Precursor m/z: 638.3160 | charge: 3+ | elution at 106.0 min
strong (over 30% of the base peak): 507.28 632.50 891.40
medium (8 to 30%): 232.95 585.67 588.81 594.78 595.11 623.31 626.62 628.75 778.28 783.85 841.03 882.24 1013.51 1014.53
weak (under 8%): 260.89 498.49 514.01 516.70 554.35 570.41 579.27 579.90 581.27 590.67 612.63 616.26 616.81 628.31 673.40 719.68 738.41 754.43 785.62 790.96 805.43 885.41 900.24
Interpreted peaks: 232.95 -> y2; 623.31 -> y5; 554.35 -> b5; 754.43 -> b7; 581.27 -> b10++; 719.68 -> b12++; 783.85 -> b13++; 841.03 -> b14++; 891.40 -> b15++; 594.78 -> b15+++ or y15-H2O+++; 632.50 -> parent-H2O+++
Leading candidate: LKQALEAYDEEFKDTI
Match probability: 99%
Also possible: none in contention
Modified residues: none
Chemical formula: C86H133N19O30
Theoretical neutral mass: 1911.9466 Da
Intensity explained: 42%
Cleavages seen: 8 of 15
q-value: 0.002
Stretches of unproven order: L1-L5, E6-A7, Y8-E10

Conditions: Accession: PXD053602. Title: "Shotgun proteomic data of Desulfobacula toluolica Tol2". Sampled organism(s): Desulfobacula toluolica Tol2. Sample details: strain: Tol2; material: cells. The proteins underwent trypsin digestion. The measurements were made on Bruker Daltonics amaZon series. Expect fragment mass errors of up to 0.5 m/z.